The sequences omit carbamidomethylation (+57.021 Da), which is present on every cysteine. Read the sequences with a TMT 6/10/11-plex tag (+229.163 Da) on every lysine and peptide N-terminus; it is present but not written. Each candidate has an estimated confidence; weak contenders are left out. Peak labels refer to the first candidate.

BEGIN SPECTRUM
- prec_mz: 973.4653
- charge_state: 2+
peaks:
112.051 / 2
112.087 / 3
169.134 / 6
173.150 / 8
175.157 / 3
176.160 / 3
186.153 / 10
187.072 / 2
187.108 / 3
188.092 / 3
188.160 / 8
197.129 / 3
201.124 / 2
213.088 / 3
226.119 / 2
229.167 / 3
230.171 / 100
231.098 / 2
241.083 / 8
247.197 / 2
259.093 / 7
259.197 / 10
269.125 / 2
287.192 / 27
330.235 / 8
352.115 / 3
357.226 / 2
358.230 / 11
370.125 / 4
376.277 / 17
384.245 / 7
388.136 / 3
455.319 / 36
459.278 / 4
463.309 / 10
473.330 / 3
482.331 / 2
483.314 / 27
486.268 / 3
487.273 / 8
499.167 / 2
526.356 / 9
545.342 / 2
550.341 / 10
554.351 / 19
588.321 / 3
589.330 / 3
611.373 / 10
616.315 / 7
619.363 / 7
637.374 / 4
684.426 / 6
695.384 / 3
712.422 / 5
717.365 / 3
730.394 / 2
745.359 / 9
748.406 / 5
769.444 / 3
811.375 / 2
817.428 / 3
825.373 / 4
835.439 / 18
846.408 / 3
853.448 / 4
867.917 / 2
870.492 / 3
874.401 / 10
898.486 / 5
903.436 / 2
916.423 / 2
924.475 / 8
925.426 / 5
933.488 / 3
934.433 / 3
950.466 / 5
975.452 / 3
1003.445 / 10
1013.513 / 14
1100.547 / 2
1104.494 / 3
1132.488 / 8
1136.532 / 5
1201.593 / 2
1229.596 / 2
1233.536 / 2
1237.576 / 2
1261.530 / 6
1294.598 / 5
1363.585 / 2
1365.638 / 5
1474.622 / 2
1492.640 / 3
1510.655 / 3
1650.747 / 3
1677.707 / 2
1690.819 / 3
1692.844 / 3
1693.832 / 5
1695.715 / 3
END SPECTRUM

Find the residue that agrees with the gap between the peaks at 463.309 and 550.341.
Spacing 87.032 -> serine (S), residue mass 87.032.

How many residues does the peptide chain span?
Its length is 15 residues.

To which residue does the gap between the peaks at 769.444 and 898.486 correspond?
The gap comes to 129.042. The residue that fits is glutamate (E), residue mass 129.043.

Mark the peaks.
m/z 376.277: y1 +K
m/z 463.309: y2 +S
m/z 550.341: y3 +S
m/z 287.192: b1 +G
m/z 384.245: b2 +P
m/z 483.314: b3 +V
m/z 554.351: b4 +A
m/z 611.373: b5 +G
m/z 712.422: b6 +T
m/z 769.444: b7 +G
m/z 898.486: b8 +E
m/z 1013.513: b9 +D
m/z 1100.547: b10 +S
m/z 1229.596: b11 +E
m/z 619.363: y4-H3PO4
m/z 748.406: y5-H3PO4
m/z 835.439: y6-H3PO4
m/z 950.466: y7-H3PO4
m/z 1136.532: y9-H3PO4
m/z 1237.576: y10-H3PO4
m/z 1294.598: y11-H3PO4
m/z 1365.638: y12-H3PO4
m/z 259.197: a1
m/z 455.319: a3
m/z 526.356: a4
m/z 684.426: a6
m/z 870.492: a8
m/z 1201.593: a11
m/z 924.475: prec-H3PO4^2+
m/z 169.134: int. PV-CO
m/z 187.072: int. GE
m/z 197.129: int. PV
m/z 230.171: tag ion

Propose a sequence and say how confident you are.
1) GPVAGTGEDSES(ph)SSK: 0.95

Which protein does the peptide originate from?
Treacle protein (Tcof1, O08784), residues 748 to 762.

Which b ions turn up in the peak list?
b1, b2, b3, b4, b5, b6, b7, b8, b9, b10 and b11.

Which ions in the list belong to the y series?
y1, y2 and y3.